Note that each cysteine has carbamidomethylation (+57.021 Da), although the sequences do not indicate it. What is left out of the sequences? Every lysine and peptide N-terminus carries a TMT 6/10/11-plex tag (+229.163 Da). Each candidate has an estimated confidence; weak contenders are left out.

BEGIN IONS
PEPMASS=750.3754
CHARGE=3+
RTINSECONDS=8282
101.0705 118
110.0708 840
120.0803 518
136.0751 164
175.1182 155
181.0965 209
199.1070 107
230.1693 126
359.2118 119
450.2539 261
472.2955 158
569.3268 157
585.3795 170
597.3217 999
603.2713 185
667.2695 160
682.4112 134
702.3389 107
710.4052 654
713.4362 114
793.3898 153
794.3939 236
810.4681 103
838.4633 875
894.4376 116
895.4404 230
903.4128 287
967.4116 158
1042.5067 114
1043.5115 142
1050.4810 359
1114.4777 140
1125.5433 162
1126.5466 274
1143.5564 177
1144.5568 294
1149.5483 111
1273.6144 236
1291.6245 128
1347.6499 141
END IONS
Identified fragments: y1 at 175.1182 | y5 at 667.2695 | y8 at 967.4116 | y9 at 1114.4777 | b2 at 450.2539 | b3 at 597.3217 | b4 at 710.4052 | b5 at 838.4633 | y5-CH4SO at 603.2713 | y6-CH4SO at 702.3389 | y8-CH4SO at 903.4128 | y9-CH4SO at 1050.4810 | y10-CH4SO at 1149.5483 | y12-CH4SO at 1347.6499 | a3 at 569.3268 | a4 at 682.4112 | a5 at 810.4681 | int PT-H2O at 181.0965 | int PT at 199.1070 | imm. Q at 101.0705 | imm. F at 120.0803 | imm. Y at 136.0751 | tag ion at 230.1693
Matches:
1. GYFIQPTVFSNVTDEM[Oxidation]R - 99%
PTMs: oxidation on M16
Formula: C98[13C]4H154N23[15N]O31S
Intensity explained: 63%
Bonds covered: 8 of 16
Taxon: Felis catus

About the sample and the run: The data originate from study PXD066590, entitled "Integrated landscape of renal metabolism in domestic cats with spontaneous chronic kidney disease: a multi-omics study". Derived from Felis catus. The sample: material: kidney cortex. For digestion, trypsin was used. The data come from Orbitrap Fusion Lumos.